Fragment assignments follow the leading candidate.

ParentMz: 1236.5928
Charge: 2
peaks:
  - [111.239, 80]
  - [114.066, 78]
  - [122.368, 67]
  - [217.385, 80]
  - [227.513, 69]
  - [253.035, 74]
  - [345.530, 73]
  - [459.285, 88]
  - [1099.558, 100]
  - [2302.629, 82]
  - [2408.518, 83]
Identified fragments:
m/z 459.285: y4
m/z 1099.558: b10
ID: (-17.03)-QAAAYIRNEVANEENNQDALQK (confidence 60%)

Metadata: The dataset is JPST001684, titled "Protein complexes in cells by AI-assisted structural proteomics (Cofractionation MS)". The sample was prepared from Bacillus subtilis subsp. subtilis str. 168. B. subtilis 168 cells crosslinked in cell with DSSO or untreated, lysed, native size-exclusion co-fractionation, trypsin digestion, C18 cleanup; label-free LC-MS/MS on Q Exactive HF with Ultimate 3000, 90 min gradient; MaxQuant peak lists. Sample details: strain: 168. Protease used: trypsin.